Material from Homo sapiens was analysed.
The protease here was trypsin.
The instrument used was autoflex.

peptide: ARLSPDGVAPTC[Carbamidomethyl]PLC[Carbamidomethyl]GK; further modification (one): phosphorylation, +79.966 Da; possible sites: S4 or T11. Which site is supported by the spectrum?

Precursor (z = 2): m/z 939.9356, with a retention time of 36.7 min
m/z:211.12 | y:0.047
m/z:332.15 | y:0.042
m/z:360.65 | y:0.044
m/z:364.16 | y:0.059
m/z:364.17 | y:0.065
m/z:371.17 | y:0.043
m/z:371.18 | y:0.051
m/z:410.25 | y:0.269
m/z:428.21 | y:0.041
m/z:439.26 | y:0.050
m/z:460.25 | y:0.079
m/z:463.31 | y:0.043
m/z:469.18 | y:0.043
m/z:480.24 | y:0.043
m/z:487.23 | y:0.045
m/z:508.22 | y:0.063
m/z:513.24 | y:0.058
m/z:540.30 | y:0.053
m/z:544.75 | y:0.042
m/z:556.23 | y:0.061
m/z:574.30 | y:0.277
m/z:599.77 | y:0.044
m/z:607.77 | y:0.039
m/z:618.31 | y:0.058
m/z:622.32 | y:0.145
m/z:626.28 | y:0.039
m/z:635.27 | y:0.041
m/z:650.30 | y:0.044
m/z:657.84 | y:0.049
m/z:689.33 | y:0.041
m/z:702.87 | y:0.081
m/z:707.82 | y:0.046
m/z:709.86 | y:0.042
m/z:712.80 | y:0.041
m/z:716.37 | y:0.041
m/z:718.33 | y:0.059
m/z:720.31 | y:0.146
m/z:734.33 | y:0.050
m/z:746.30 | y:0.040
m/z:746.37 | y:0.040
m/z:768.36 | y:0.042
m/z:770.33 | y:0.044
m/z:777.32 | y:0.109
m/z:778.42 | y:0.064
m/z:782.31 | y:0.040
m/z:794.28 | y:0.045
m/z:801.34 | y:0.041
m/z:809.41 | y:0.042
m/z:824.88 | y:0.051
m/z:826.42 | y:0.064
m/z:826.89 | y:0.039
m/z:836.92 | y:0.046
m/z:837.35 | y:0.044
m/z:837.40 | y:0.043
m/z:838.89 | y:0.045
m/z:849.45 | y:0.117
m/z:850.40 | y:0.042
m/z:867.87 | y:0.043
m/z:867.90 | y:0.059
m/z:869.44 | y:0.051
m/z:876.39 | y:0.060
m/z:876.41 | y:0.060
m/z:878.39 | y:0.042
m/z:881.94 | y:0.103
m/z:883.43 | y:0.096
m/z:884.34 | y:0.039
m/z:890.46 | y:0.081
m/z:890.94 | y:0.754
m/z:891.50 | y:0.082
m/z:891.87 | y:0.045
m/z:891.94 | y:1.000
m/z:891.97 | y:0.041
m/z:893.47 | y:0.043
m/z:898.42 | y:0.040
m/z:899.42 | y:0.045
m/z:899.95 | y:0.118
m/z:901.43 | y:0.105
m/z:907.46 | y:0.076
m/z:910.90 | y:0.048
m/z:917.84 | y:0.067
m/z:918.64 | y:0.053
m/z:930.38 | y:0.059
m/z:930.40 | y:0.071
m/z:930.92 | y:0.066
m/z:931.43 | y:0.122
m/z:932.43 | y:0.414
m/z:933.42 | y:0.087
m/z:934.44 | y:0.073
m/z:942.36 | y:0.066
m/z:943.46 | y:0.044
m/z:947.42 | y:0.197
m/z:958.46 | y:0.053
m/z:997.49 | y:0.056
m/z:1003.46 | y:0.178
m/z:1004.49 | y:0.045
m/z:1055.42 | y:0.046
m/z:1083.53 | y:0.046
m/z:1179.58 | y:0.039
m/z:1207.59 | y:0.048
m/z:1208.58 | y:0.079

Position of the modification: S4. Written out: ARLS[Phospho]PDGVAPTC[Carbamidomethyl]PLC[Carbamidomethyl]GK. Checked against y8 at 932.43, b9 at 947.42 and y9 at 1003.46: S4 fits, no fit for T11.

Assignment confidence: confident, 99%
Ions assigned:
* 211.12 = b2-NH3
* 364.17 = y3
* 371.17 = internal C[Carbamidomethyl]PL
* 410.25 = b4-H3PO4
* 508.22 = b4
* 574.30 = y5
* 622.32 = b6-H3PO4
* 720.31 = b6
* 734.33 = y6
* 777.32 = b7
* 778.42 = b8-H3PO4
* 849.45 = b9-H3PO4
* 876.39 = b8
* 890.94 = parent-H3PO4++
* 930.40 = b9-NH3
* 930.92 = parent-H2O++
* 931.43 = parent-NH3++
* 932.43 = y8
* 947.42 = b9
* 1003.46 = y9
* 1207.59 = b12-H3PO4